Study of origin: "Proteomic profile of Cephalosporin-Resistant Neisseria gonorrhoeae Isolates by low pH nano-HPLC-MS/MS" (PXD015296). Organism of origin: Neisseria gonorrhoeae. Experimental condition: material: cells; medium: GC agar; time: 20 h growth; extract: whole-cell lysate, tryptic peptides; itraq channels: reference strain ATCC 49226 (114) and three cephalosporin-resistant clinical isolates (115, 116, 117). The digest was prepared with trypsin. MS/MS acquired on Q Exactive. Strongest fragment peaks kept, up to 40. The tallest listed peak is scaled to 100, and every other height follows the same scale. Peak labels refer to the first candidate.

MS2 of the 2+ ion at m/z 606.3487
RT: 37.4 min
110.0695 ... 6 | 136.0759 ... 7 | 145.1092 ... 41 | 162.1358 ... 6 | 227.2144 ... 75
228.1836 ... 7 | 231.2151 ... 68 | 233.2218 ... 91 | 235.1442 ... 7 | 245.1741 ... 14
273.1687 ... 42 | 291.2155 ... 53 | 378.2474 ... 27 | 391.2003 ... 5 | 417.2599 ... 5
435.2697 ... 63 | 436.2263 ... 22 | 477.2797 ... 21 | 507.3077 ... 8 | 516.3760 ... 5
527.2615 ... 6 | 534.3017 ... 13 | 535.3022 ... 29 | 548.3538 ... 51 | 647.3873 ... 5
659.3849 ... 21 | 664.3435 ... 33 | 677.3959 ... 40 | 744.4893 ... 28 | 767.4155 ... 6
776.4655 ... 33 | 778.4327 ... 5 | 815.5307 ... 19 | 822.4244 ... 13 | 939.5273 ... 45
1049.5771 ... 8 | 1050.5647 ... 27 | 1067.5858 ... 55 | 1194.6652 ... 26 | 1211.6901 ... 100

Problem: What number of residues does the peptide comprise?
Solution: It contains 8 residues.

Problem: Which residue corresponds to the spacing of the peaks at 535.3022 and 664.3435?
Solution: The spacing comes out at 129.0413. That corresponds to glutamate (E), residue mass 129.0426.

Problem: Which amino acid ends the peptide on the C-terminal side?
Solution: Lysine, K.

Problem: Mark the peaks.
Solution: immonium Y = 136.0759; cleaved tag = 145.1092; a(1)+ = 245.1741; b(1)+ = 273.1687; y(1)+ = 291.2155; y(2)+ = 378.2474; y(3)-H2O+ = 417.2599; y(3)+ = 435.2697; a(3)+ = 507.3077; b(3)+ = 535.3022; y(4)+ = 548.3538; y(5)-H2O+ = 659.3849; b(4)+ = 664.3435; y(5)+ = 677.3959; y(6)+ = 776.4655; y(7)+ = 939.5273; prec+ = 1211.6901

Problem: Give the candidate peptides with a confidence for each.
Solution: [+144.1021]-QYVEIGSK[+144.1021] [0.99]

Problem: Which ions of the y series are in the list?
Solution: y1, y2, y3, y4, y5, y6 and y7.

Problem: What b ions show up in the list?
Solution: b1, b3 and b4.

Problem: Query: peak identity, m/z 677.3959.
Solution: mz=677.3959; ion=y(5)+; description=the last 5 residues (EIGSK), charge 1+